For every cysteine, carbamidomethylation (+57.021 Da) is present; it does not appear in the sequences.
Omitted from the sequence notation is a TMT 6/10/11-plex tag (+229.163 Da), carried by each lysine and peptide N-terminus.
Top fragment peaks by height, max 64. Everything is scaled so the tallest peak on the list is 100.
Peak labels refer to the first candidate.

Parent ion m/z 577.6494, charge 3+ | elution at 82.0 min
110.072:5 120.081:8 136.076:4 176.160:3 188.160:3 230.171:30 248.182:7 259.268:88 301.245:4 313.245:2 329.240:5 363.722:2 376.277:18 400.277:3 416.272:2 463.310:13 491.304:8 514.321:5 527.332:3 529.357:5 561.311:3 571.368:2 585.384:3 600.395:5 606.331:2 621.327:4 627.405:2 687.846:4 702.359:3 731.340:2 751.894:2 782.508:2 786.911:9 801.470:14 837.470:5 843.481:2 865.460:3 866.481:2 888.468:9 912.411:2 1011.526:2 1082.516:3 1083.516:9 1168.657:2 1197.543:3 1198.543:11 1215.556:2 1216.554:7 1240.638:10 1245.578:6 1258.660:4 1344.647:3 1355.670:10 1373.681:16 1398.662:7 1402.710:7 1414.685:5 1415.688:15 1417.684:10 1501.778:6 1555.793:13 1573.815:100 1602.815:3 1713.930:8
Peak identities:
y1 376.28
y2 491.30
y3 606.33
y5 866.48
y10 1402.71
b1 329.24
b2 400.28
b3 514.32
b4 627.41
b6 865.46
b9 1240.64
b10 1355.67
a1 301.25
a6 837.47
immonium F 120.08
cleaved tag 230.17
Candidate peptides:
1. VANISEFLDDK + a sodium ion in place of a proton (+21.982 Da) (site open) (probable, 90%)
Species: Bacillus subtilis

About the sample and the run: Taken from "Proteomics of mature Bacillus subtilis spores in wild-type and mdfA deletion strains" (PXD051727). Sample origin: Bacillus subtilis PY79. The sample: strain: PY79; material: mature spores; extract: high pH reversed-phase peptide fraction; fraction: 4. Enzymatic digestion was performed using trypsin. The instrument used was Orbitrap Fusion.